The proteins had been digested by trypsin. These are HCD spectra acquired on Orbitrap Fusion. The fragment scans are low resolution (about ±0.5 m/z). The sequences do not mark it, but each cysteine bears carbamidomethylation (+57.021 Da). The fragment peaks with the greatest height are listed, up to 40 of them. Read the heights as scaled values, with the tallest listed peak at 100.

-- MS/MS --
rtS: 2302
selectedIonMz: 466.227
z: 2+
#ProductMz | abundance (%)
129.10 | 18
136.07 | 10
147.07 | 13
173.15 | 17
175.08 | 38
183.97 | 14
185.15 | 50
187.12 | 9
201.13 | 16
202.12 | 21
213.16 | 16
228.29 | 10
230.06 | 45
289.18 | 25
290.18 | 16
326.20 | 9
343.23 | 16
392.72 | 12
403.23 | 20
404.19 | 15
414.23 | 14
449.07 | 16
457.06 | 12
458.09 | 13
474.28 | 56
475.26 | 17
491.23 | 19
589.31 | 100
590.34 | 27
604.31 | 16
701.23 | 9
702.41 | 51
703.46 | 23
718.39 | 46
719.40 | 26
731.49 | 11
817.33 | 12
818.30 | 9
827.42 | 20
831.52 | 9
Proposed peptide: NDLDALDR (firm)
Modified residues: none
Molecular formula: C37H62N12O16
Calculated mass: 930.4407 Da
Intensity explained: 50%
Cleavages seen: 7 of 7
Neutral mass: 930.439 Da
Peak assignments: y5 at 589.31, y4 at 474.28, y6 at 702.41, b2 at 230.06, y1 at 175.08, y5 isotope at 590.34, y6 isotope at 703.46, a2 at 202.12, y3 at 403.23, y4 isotope at 475.26, y2 at 290.18, b3 at 343.23, y7 at 817.33, b3-NH3 at 326.20